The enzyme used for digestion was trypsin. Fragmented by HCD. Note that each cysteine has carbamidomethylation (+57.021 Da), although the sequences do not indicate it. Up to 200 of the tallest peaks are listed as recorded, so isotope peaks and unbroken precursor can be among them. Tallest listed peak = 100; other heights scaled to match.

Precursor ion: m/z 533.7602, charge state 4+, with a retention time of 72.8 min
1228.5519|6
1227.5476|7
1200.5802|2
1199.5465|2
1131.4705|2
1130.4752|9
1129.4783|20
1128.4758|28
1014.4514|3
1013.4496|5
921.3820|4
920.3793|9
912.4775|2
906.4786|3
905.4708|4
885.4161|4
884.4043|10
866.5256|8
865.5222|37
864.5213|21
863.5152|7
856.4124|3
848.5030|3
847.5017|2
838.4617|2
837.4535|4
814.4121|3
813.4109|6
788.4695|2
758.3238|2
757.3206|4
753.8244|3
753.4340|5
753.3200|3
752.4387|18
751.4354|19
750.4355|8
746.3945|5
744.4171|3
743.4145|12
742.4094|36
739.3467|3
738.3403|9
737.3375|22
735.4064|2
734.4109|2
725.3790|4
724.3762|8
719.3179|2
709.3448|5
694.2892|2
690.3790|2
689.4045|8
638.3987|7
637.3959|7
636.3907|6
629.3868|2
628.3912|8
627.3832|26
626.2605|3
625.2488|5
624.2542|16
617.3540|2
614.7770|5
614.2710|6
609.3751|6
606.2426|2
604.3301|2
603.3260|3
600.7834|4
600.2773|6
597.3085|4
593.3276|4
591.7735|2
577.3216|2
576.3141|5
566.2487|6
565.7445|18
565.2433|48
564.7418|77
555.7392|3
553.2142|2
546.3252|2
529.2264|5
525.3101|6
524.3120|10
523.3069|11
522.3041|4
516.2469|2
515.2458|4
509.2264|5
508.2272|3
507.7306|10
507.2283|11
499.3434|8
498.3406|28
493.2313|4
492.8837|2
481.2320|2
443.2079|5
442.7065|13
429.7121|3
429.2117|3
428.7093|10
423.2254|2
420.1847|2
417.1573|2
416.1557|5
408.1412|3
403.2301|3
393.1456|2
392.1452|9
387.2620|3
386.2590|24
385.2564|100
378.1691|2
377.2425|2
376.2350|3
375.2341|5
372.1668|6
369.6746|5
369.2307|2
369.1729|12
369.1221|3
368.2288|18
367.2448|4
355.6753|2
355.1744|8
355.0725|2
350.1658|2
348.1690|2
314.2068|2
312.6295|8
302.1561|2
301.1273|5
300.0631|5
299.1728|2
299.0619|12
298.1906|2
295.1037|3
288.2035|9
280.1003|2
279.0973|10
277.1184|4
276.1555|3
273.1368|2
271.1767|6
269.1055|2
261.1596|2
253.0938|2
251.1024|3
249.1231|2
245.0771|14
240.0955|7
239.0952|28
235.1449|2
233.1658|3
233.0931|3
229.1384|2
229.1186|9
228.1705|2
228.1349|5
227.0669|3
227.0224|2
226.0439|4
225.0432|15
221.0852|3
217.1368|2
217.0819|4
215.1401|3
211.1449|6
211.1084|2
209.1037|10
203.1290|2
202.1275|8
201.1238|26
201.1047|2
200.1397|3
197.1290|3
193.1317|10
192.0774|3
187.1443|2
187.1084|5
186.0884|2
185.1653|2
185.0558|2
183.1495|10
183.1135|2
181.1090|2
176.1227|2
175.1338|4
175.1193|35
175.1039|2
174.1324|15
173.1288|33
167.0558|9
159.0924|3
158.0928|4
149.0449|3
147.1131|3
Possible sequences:
* AHYHDLFEDVYDELPLR (0.99)
Mods: none | Error: +5.0 ppm | Bonds covered: 15 of 16 | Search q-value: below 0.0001 | Residues whose order the peaks leave open: A1-H2
Ions assigned: 158.0928: y1-NH3, 175.1193: y1, 176.1227: y1 iso1, 181.1090: a2, 183.1495: int(LP-CO), 193.1317: y3(2+), 201.1238: int(DL-CO), 202.1275: int(DL-CO) iso1, 203.1290: int(DL-CO) iso2, 209.1037: b2, 211.1449: int(LP), 217.0819: int(ED-CO), 227.0669: int(ED-H2O), 229.1186: int(DL), 233.1658: int(LF-CO), 245.0771: int(ED), 249.1231: int(FE-CO), 251.1024: int(YD-CO), 253.0938: int(HD), 261.1596: int(LF), 271.1767: y2-NH3, 273.1368: int(HY-CO), 277.1184: int(FE), 279.0973: int(YD), 280.1003: int(YD) iso1, 288.2035: y2, 301.1273: int(HY), 312.6295: b5(2+), 367.2448: y3-H2O, 368.2288: y3-NH3, 369.1729: b6(2+), 369.2307: y3-NH3 iso1, 369.6746: b6(2+) iso1, 372.1668: b3, 378.1691: int(DVY), 385.2564: y3, 386.2590: y3 iso1, 387.2620: y3 iso2, 392.1452: int(FED), 393.1456: int(FED) iso1, 408.1412: int(YDE), 416.1557: int(YHD), 417.1573: int(YHD) iso1, 442.7065: b7(2+), 443.2079: b7(2+) iso1, 481.2320: a4, 498.3406: y4, 499.3434: y4 iso1, 507.2283: b8(2+), 507.7306: b8(2+) iso1, 508.2272: b8(2+) iso2, 509.2264: b4, 553.2142: int(HYHD), 555.7392: b9-H2O(2+), 564.7418: b9(2+), 565.2433: b9(2+) iso1, 565.7445: b9(2+) iso2, 566.2487: b9(2+) iso3, 606.2426: b5-H2O, 609.3751: y5-H2O, 614.2710: b10(2+), 614.7770: b10(2+) iso1, 624.2542: b5, 627.3832: y5, 628.3912: y5 iso1, 709.3448: a6, 737.3375: b6, 738.3403: b6 iso1, 739.3467: b6 iso2, 742.4094: y6, 743.4145: y6 iso1, 744.4171: y6 iso2, 753.3200: b12(2+), 753.8244: b12(2+) iso1, 856.4124: a7, 884.4043: b7, 905.4708: y7, 906.4786: y7 iso1, 1013.4496: b8, 1014.4514: b8 iso1, 1128.4758: b9, 1129.4783: b9 iso1, 1130.4752: b9 iso2, 1131.4705: b9 iso3, 1199.5465: a10, 1227.5476: b10, 1228.5519: b10 iso1